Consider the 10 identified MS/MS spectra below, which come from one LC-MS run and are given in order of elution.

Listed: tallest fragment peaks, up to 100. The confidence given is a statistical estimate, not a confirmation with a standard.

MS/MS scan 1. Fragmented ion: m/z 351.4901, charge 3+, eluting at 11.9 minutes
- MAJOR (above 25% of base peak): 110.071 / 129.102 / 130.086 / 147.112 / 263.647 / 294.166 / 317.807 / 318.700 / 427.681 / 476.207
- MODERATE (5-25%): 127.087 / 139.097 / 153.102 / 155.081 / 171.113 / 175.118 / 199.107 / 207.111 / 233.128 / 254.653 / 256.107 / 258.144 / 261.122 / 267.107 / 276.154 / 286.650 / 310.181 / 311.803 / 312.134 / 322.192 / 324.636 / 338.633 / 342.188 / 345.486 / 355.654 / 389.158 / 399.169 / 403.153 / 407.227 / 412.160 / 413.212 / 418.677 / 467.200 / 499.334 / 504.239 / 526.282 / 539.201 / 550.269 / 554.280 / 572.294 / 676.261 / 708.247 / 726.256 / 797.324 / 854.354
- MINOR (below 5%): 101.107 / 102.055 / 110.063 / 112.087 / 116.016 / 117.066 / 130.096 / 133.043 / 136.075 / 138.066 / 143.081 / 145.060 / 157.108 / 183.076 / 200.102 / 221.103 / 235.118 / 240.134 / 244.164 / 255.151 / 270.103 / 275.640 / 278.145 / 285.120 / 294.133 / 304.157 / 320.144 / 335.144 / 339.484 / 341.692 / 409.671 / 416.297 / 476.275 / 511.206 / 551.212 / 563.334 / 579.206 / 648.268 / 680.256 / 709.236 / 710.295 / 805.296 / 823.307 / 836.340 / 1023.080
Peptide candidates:
1. TPGSC(+57.02)HHEK (99%)
Protein: Extracellular matrix organizing protein FRAS1 (FRAS1, Q86XX4)
Taxon: Homo sapiens
What each peak is:
  147.112 y1
  276.154 y2
  413.212 y3
  207.111 y3++
  550.269 y4
  275.640 y4++
  710.295 y5
  355.654 y5++
  399.169 y6++
  854.354 y7
  427.681 y7++
  476.207 y8++
  317.807 y8+++
  199.107 b2
  389.158 b7++
  129.102 y1-H2O
  130.086 y1-NH3
  258.144 y2-H2O
  836.340 y7-H2O
  418.677 y7-H2O++
  467.200 y8-H2O++
  171.113 a2
  345.486 p-H2O+++
  539.201 int(PGSC(+57.02)H)
  676.261 int(PGSC(+57.02)HH)
  101.107 K immonium
  102.055 E immonium
  110.071 H immonium
  133.043 C(cam) immonium

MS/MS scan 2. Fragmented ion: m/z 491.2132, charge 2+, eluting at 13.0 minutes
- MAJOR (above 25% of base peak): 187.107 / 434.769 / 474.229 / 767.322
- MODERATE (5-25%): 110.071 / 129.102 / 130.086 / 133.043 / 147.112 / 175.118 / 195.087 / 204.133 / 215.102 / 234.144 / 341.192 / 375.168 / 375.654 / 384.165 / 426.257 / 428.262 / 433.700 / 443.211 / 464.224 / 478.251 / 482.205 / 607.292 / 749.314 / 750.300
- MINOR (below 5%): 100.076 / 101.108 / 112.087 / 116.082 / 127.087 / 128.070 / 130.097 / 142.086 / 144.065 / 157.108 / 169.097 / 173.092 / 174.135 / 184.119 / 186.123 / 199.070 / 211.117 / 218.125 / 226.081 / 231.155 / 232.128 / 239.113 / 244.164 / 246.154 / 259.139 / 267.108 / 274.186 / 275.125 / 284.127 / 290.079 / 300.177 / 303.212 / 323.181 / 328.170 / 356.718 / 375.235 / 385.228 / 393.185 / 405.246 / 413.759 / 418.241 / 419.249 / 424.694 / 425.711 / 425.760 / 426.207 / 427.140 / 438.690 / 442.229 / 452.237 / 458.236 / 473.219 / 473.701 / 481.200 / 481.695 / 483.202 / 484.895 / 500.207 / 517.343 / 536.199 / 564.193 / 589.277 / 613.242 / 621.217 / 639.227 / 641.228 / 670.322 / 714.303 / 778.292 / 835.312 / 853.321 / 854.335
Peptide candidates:
1. DVC(+57.02)EHHGK (99%)
Protein: E3 ubiquitin-protein ligase TRIM22 (TRIM22, Q8IYM9)
Taxon: Homo sapiens
What each peak is:
  147.112 y1
  204.133 y2
  341.192 y3
  478.251 y4
  607.292 y5
  767.322 y6
  384.165 y6++
  433.700 y7++
  215.102 b2
  641.228 b5
  778.292 b6
  835.312 b7
  129.102 y1-H2O
  130.086 y1-NH3
  186.123 y2-H2O
  323.181 y3-H2O
  589.277 y5-H2O
  749.314 y6-H2O
  750.300 y6-NH3
  375.654 y6-NH3++
  424.694 y7-H2O++
  187.107 a2
  613.242 a5
  482.205 p-H2O++
  195.087 int(HG)
  239.113 int(EH-CO)
  267.108 int(EH)
  275.125 int(HH)
  290.079 int(C(+57.02)E)
  427.140 int(C(+57.02)EH)
  564.193 int(C(+57.02)EHH)
  101.108 K immonium
  110.071 H immonium
  133.043 C(cam) immonium

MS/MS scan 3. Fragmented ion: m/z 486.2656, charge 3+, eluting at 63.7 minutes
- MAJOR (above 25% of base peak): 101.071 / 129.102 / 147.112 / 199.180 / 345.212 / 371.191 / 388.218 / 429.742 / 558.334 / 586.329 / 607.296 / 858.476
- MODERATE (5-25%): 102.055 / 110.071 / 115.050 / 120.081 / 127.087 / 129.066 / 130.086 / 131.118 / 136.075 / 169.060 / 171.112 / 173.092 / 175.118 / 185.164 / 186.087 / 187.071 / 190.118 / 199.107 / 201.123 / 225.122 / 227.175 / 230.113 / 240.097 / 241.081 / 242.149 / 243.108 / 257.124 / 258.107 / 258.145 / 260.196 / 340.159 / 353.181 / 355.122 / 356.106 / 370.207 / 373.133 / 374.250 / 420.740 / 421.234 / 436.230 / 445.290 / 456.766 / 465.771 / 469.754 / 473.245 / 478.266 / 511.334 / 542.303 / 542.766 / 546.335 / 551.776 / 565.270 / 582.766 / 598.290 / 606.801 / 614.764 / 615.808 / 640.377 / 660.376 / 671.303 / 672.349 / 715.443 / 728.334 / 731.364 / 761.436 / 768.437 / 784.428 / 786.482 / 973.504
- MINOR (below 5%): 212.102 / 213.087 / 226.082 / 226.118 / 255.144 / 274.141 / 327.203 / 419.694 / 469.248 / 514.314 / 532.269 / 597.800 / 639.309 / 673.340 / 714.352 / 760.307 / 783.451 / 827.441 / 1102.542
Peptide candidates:
1. ILQEDPTNTAARK (99%)
Protein: ER membrane protein complex subunit 2 (EMC2, Q15006)
Taxon: Homo sapiens
What each peak is:
  147.112 y1
  374.250 y3
  445.290 y4
  546.335 y5
  660.376 y6
  858.476 y8
  429.742 y8++
  973.504 y9
  1102.542 y10
  551.776 y10++
  615.808 y11++
  672.349 y12++
  227.175 b2
  129.102 y1-H2O
  130.086 y1-NH3
  420.740 y8-H2O++
  421.234 y8-NH3++
  542.766 y10-H2O++
  606.801 y11-H2O++
  607.296 y11-NH3++
  199.180 a2
  353.181 int(LQE-H2O)
  355.122 int(QED-H2O)
  371.191 int(LQE)
  373.133 int(QED)
  101.071 Q immonium
  102.055 E immonium

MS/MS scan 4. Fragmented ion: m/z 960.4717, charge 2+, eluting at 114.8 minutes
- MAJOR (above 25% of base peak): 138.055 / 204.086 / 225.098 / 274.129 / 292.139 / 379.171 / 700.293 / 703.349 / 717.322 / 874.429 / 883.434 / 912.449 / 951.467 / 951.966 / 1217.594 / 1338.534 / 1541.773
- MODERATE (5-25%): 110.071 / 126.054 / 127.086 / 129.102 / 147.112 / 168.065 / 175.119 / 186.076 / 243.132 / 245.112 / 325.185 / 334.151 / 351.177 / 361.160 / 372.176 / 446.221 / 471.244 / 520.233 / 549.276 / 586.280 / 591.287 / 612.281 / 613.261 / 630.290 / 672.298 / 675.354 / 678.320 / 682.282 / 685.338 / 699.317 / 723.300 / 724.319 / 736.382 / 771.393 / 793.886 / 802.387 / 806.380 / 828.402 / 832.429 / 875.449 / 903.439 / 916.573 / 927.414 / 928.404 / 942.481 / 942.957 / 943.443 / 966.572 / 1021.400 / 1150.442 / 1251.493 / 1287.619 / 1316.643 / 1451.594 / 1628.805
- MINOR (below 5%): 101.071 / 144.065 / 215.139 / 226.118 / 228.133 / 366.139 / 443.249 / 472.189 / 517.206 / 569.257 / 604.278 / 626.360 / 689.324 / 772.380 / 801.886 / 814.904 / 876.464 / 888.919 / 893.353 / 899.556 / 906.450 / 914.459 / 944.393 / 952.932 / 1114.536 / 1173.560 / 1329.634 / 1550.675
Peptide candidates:
1. GPHSPQVPSQVQSPMTSR (99%)
Protein: Signal-induced proliferation-associated 1-like protein 1 (SIPA1L1, O43166)
Taxon: Homo sapiens
What each peak is:
  175.119 y1
  591.287 y5
  678.320 y6
  806.380 y7
  1217.594 y11
  1316.643 y12
  1541.773 y14
  771.393 y14++
  1628.805 y15
  814.904 y15++
  883.434 y16++
  292.139 b3
  379.171 b4
  604.278 b6
  703.349 b7
  1329.634 b13
  874.429 y16-H2O++
  274.129 b3-H2O
  361.160 b4-H2O
  586.280 b6-H2O
  685.338 b7-H2O
  549.276 b11-NH3++
  127.086 a2
  351.177 a4
  675.354 a7
  951.467 p-H2O++
  951.966 p-NH3++
  225.098 int(HS)
  226.118 int(PQ)
  228.133 int(QV)
  325.185 int(PQV)
  101.071 Q immonium
  110.071 H immonium

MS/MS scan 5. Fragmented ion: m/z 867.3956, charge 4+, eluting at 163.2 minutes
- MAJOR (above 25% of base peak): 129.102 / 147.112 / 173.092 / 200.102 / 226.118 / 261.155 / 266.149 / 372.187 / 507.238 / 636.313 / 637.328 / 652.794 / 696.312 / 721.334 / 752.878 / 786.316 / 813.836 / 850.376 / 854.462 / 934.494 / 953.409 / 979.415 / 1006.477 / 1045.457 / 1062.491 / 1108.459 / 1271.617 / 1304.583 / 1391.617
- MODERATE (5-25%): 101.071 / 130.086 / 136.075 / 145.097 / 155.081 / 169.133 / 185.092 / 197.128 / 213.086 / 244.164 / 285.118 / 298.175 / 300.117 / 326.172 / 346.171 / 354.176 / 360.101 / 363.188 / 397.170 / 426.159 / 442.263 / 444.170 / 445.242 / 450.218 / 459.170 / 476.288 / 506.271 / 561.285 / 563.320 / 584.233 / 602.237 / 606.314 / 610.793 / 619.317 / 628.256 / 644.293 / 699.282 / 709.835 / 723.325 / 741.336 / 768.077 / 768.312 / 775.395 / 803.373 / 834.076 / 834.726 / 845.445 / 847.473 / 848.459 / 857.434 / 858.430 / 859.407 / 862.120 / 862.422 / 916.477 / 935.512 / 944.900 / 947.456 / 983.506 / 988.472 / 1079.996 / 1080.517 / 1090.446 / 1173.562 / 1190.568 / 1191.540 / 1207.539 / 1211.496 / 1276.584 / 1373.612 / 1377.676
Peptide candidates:
1. ATAQPPAPLSPDSGSPSPDSGSASPVEEEDVGSSEK (99%)
Protein: Tripartite motif-containing protein 16 (TRIM16, O95361)
Taxon: Homo sapiens
What each peak is:
  147.112 y1
  363.188 y3
  450.218 y4
  507.238 y5
  606.314 y6
  721.334 y7
  850.376 y8
  979.415 y9
  1108.459 y10
  1207.539 y11
  1304.583 y12
  652.794 y12++
  1391.617 y13
  696.312 y13++
  953.409 y19++
  1045.457 y21++
  173.092 b2
  372.187 b4
  637.328 b7
  847.473 b9
  934.494 b10
  1377.676 b15
  129.102 y1-H2O
  130.086 y1-NH3
  1090.446 y10-H2O
  1373.612 y13-H2O
  723.325 y14-NH3++
  944.900 y19-NH3++
  155.081 b2-H2O
  226.118 b3-H2O
  354.176 b4-H2O
  619.317 b7-H2O
  916.477 b10-H2O
  145.097 a2
  169.133 int(PV-CO)
  185.092 int(SP)
  197.128 int(PV)
  200.102 int(AQ)
  213.086 int(PD)
  266.149 int(PPA)
  298.175 int(PLS)
  300.117 int(SPD)
  326.172 int(PVE)
  397.170 int(PSPD)
  444.170 int(PDSGS)
  476.288 int(PPAPL)
  563.320 int(PPAPLS)
  699.282 int(PVEEED)
  101.071 Q immonium

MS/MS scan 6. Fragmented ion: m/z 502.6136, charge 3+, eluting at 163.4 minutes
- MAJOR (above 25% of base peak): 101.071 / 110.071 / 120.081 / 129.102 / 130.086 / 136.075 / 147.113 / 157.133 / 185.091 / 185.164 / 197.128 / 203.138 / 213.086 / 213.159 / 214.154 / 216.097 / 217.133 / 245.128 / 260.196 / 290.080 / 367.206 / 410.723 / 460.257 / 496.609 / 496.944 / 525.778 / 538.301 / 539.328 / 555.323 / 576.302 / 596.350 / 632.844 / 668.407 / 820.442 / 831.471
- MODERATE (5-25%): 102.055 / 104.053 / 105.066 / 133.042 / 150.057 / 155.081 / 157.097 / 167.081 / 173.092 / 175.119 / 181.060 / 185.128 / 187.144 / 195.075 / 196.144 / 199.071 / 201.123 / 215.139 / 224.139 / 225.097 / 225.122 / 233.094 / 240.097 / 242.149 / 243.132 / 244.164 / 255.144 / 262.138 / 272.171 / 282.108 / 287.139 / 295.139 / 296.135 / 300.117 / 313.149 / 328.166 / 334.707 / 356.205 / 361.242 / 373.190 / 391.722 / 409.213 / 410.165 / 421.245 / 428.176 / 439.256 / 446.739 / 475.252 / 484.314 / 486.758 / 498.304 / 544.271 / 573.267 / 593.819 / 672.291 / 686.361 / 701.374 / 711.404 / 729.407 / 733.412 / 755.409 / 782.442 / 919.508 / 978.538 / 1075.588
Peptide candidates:
1. QLLTMVSHGPVAPR (99%)
Protein: Solute carrier family 4 member 11 (SLC4A11, Q8NBS3)
Taxon: Homo sapiens
What each peak is:
  175.119 y1
  272.171 y2
  539.328 y5
  596.350 y6
  733.412 y7
  367.206 y7++
  820.442 y8
  410.723 y8++
  919.508 y9
  460.257 y9++
  525.778 y10++
  576.302 y11++
  632.844 y12++
  242.149 b2
  255.144 y2-NH3
  224.139 b2-H2O
  225.122 b2-NH3
  439.256 b4-NH3
  755.409 b7-H2O
  446.739 b8-H2O++
  475.252 b9-H2O++
  101.071 a1
  214.154 a2
  496.609 p-H2O+++
  104.053 M immonium
  110.071 H immonium
  496.944 p-H2O+++ M+1
Looks chimeric with: DPSQPFYLGHTIK (3+), giving y1 147.113, b2 213.086, y2 260.196, b3 300.117, y3 361.242, b4 428.176, y4 498.304, y5 555.323, y6 668.407, y7 831.471, y8 978.538, y9 1075.588

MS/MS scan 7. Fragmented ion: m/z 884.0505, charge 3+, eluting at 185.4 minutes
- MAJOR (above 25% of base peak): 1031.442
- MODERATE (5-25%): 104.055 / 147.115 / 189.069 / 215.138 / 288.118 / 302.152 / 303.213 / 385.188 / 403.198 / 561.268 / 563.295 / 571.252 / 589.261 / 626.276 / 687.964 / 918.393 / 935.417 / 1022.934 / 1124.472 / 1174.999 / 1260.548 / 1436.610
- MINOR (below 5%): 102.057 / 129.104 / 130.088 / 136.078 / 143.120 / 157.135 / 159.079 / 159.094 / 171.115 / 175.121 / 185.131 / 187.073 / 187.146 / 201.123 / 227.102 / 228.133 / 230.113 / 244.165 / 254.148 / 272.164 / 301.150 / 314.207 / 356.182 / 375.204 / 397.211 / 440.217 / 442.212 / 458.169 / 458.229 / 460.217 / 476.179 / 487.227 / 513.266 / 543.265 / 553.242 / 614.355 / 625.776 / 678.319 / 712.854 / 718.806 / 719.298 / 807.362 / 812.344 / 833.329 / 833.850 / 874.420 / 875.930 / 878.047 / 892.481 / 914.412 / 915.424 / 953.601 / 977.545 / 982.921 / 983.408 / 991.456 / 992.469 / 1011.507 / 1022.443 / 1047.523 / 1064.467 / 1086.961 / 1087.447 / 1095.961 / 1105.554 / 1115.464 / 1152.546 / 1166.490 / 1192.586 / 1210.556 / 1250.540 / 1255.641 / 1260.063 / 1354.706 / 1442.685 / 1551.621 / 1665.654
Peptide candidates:
1. MGLTGEPEGLNDGEWEQEDMERK (99%)
What each peak is:
  147.115 y1
  303.213 y2
  563.295 y4
  678.319 y5
  807.362 y6
  935.417 y7
  1064.467 y8
  1250.540 y9
  625.776 y9++
  1436.610 y11
  718.806 y11++
  1551.621 y12
  1665.654 y13
  833.329 y13++
  918.393 y15++
  982.921 y16++
  1031.442 y17++
  1095.961 y18++
  1124.472 y19++
  1174.999 y20++
  1260.063 y22++
  189.069 b2
  302.152 b3
  403.198 b4
  460.217 b5
  589.261 b6
  130.088 y1-NH3
  1022.443 y17-H2O++
  1022.934 y17-NH3++
  1086.961 y18-H2O++
  1087.447 y18-NH3++
  1115.464 y19-H2O++
  1166.490 y20-NH3++
  385.188 b4-H2O
  442.212 b5-H2O
  571.252 b6-H2O
  375.204 a4
  561.268 a6
  878.047 p-H2O+++
  215.138 int(LT)
  227.102 int(EP)
  228.133 int(LN)
  288.118 int(TGE)
  626.276 int(PEGLND)
  104.055 M immonium
  159.094 W immonium

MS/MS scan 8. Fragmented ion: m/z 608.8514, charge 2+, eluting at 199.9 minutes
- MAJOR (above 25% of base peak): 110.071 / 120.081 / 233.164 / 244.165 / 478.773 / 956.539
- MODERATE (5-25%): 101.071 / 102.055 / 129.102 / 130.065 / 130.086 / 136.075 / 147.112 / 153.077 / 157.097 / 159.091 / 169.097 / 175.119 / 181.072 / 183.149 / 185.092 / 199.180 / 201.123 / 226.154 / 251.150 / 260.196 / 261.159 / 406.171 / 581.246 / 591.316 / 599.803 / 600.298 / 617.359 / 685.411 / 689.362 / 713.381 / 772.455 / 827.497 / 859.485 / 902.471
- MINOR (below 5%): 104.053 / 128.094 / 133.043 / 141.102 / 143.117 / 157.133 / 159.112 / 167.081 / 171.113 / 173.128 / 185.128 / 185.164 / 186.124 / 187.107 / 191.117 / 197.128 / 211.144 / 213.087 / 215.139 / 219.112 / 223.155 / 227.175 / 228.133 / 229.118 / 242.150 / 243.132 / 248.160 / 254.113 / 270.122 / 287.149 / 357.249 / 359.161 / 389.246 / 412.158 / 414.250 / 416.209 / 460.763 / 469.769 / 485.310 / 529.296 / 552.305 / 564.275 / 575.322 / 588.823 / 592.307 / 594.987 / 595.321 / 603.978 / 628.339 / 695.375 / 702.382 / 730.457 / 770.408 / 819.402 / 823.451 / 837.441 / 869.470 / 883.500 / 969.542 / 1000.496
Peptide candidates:
1. LFPSSSLQIPK (99%)
Protein: Ubiquitin carboxyl-terminal hydrolase 53 (USP53, Q70EK8)
Taxon: Homo sapiens
What each peak is:
  147.112 y1
  244.165 y2
  357.249 y3
  485.310 y4
  772.455 y7
  859.485 y8
  956.539 y9
  478.773 y9++
  552.305 y10++
  261.159 b2
  129.102 y1-H2O
  130.086 y1-NH3
  226.154 y2-H2O
  469.769 y9-H2O++
  233.164 a2
  157.097 int(PS-CO)
  167.081 int(PS-H2O)
  173.128 int(SL-CO)
  183.149 int(IP-CO)
  185.092 int(PS)
  201.123 int(SL)
  211.144 int(IP)
  242.150 int(LQ)
  600.298 int(PSSSLQ)
  101.071 Q immonium
  120.081 F immonium

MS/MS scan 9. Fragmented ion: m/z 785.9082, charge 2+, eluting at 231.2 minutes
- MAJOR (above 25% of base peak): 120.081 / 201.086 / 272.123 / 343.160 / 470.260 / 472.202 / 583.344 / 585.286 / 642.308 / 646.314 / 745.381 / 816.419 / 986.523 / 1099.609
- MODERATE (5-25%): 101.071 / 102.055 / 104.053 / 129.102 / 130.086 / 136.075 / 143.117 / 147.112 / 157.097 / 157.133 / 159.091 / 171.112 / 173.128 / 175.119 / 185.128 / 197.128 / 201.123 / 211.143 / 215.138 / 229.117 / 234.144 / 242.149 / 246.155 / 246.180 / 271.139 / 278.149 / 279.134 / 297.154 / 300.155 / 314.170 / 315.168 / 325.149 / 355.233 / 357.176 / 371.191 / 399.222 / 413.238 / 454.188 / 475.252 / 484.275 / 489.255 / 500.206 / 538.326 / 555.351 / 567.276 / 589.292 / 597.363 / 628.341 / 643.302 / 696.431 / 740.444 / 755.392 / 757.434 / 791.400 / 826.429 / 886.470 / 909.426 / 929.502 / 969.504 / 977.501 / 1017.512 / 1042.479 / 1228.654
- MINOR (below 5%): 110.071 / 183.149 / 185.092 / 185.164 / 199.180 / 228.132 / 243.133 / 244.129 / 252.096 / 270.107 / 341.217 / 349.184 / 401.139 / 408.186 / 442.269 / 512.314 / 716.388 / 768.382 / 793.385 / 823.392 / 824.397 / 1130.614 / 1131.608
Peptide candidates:
1. (+43.01)-DLAEIGIAVGNNDVK (99%)
Protein: Kinesin-1 heavy chain (KIF5B, P33176)
Taxon: Homo sapiens
What each peak is:
  147.112 y1
  246.180 y2
  475.252 y4
  589.292 y5
  646.314 y6
  745.381 y7
  816.419 y8
  929.502 y9
  986.523 y10
  1099.609 y11
  1228.654 y12
  272.123 b2
  343.160 b3
  472.202 b4
  585.286 b5
  642.308 b6
  755.392 b7
  826.429 b8
  129.102 y1-H2O
  130.086 y1-NH3
  969.504 y10-NH3
  325.149 b3-H2O
  454.188 b4-H2O
  567.276 b5-H2O
  244.129 a2
  315.168 a3
  143.117 int(IG-CO)
  157.097 int(VG)
  157.133 int(LA-CO)
  171.112 int(IG)
  185.128 int(LA)
  201.086 int(AE)
  215.138 int(EI-CO)
  228.132 int(AVG)
  242.149 int(GIA)
  243.133 int(EI)
  271.139 int(VGN)
  300.155 int(EIG)
  314.170 int(LAE)
  341.217 int(GIAV)
  355.233 int(IGIA)
  371.191 int(AEIG)
  401.139 int(GNND)
  413.238 int(EIGI)
  102.055 E immonium

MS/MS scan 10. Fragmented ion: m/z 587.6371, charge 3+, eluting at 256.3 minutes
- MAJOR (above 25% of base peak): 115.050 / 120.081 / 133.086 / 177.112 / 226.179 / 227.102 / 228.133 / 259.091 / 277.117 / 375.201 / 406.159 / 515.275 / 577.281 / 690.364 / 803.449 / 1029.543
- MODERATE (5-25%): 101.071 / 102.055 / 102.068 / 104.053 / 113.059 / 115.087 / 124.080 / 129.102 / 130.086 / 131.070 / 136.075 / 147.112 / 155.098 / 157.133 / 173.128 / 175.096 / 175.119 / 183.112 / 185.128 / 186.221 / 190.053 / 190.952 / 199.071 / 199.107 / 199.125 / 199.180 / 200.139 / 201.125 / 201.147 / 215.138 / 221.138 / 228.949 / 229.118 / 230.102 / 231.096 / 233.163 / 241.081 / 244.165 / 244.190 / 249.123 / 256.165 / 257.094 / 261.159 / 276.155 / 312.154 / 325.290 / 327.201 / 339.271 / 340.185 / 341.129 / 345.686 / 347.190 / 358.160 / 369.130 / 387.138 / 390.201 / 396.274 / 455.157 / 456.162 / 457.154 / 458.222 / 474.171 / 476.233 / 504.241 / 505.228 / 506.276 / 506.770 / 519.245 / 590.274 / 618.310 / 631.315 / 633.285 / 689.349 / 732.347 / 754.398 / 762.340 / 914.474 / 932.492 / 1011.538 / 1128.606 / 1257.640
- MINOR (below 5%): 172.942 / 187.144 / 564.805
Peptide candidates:
1. (+43.01)-ALFEEVPELLTEAEK (99%)
Protein: Bifunctional purine biosynthesis protein ATIC (ATIC, P31939)
Taxon: Homo sapiens
What each peak is:
  147.112 y1
  276.155 y2
  347.190 y3
  476.233 y4
  577.281 y5
  690.364 y6
  345.686 y6++
  803.449 y7
  932.492 y8
  1029.543 y9
  515.275 y9++
  1128.606 y10
  564.805 y10++
  115.050 b1
  228.133 b2
  375.201 b3
  504.241 b4
  633.285 b5
  732.347 b6
  129.102 y1-H2O
  130.086 y1-NH3
  458.222 y4-H2O
  914.474 y8-H2O
  1011.538 y9-H2O
  200.139 a2
  187.144 int(LT-CO)
  199.107 int(PE-CO)
  201.125 int(EV-CO)
  215.138 int(LT)
  227.102 int(PE)
  229.118 int(EV)
  231.096 int(TE)
  233.163 int(LF-CO)
  241.081 int(EE-H2O)
  249.123 int(FE-CO)
  259.091 int(EE)
  261.159 int(LF)
  277.117 int(FE)
  340.185 int(PEL)
  358.160 int(EEV)
  390.201 int(LFE)
  406.159 int(FEE)
  505.228 int(FEEV)
  519.245 int(LFEE)
  102.055 E immonium
  120.081 F immonium

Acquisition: The biological source of the sample is Homo sapiens. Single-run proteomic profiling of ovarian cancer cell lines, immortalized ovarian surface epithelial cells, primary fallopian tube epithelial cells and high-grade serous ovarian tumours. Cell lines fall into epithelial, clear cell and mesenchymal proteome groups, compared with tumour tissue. Recorded for this sample: material: primary fallopian tube epithelial cells. enzyme=trypsin. Fragmentation technique: HCD.